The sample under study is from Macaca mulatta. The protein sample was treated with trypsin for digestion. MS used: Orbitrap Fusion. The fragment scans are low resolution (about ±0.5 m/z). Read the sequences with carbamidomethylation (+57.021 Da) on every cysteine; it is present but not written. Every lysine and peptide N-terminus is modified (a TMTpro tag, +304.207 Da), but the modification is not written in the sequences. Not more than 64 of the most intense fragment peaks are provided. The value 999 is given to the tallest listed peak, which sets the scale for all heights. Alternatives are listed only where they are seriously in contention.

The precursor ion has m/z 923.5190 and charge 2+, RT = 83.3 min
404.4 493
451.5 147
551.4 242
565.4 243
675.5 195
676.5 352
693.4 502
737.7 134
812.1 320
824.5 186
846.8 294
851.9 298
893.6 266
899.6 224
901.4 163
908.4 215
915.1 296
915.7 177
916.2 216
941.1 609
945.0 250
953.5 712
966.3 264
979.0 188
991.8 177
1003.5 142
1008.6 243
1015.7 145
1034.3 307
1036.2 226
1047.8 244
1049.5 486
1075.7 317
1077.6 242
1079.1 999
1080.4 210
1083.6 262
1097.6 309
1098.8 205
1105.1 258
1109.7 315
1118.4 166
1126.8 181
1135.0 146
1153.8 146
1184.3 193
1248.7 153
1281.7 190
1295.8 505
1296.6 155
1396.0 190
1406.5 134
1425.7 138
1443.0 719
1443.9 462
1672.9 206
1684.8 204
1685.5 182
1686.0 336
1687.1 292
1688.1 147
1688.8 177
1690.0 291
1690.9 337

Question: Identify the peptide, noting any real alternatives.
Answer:
1. VFWTDTVQNK - 99%

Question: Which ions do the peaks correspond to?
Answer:
ion	m/z
y1	451.5
y2	565.4
y3	693.4
y5	893.6
y6	1008.6
y7	1109.7
y8	1295.8
y9	1443.0
b1	404.4
b2	551.4
b3	737.7
b5	953.5
b7	1153.8
b8	1281.7
y3-H2O	675.5
y8 isotope	1296.6
y9 isotope	1443.9

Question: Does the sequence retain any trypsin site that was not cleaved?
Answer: No.

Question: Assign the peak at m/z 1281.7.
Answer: m/z 1281.7, ion b8, the first 8 residues (VFWTDTVQ), charge 1+.

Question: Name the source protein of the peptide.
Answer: Low-density lipoprotein receptor-related protein 2 (LRP2, A0A5F8ALS4), residues 438 to 447; the same sequence is also encoded elsewhere (other genes: 1).